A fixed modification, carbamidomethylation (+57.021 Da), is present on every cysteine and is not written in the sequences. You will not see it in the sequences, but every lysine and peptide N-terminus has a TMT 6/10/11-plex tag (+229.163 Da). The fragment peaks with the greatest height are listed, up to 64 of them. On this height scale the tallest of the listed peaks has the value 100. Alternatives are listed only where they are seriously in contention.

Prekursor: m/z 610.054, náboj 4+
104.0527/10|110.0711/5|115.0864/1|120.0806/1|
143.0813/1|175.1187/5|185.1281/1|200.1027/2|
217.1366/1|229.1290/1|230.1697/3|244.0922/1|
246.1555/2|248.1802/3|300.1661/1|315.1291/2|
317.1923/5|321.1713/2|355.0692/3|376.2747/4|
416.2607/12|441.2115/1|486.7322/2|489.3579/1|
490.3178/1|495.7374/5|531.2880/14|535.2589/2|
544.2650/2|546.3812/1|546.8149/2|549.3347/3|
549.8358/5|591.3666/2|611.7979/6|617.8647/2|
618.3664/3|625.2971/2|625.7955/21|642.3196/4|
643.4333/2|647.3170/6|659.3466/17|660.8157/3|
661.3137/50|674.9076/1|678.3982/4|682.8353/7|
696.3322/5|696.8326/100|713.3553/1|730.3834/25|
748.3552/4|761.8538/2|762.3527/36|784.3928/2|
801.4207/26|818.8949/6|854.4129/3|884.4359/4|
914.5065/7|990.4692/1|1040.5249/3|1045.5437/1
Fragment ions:
y1 +R: 175.1187
y2 +A: 246.1555
y3 +A: 317.1923
y4 +V: 416.2607
y5 +D: 531.2880
y6 +Q: 659.3466
y7 +A: 730.3834
y8 +A: 801.4207
y9 +L: 914.5065
y10 +M: 1045.5437
b7: 990.4692
b7^2+: 495.7374
b8^2+ +P: 544.2650
b9^2+ +Y: 625.7955
b10^2+ +A: 661.3137
b11^2+ +A: 696.8326
b12^2+ +M: 762.3527
b13^2+ +L: 818.8949
b14^2+ +A: 854.4129
y2-17: 229.1290
y3-17: 300.1661
y6-17: 642.3196
y6-18^2+: 321.1713
y7-17: 713.3553
y8-17: 784.3928
b7-18^2+: 486.7322
b8-18^2+: 535.2589
int(AA-28): 115.0864
int(AA): 143.0813
int(LA): 185.1281
int(AQ): 200.1027
int(QD): 244.0922
int(AQD): 315.1291
int(PYAAML): 647.3170
immonium M: 104.0527
tag ion: 230.1697
Assignment: ADRDESSPYAAMLAAQDVAAR
Certainty: 99%
Chemical formula: C99[13C]4H166N29[15N]O36S; Bond coverage: 14 of 20; Order taken from the database: A1-S7
Further peaks fit a co-eluting peptide: YGFGTEVGISTNK, 3+, precursor 611.00. Ions: y1 376.2747, y2 490.3178, y3 591.3666, y4 678.3982, b6 884.4359, b8 1040.5249

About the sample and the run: Species sampled: Thermochaetoides thermophila. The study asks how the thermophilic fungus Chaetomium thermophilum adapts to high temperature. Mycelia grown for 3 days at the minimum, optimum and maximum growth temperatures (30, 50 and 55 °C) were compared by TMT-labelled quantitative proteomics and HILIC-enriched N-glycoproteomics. The sample: strain: CGMCC 3.17990; material: mycelium; medium: CCM medium; time: 3 days growth; temperature: 30, 50 and 55 °C mixed in one TMT set; fraction: 11. Proteolysis was carried out with trypsin. MS instrument: Q Exactive Plus | fragmentation: HCD.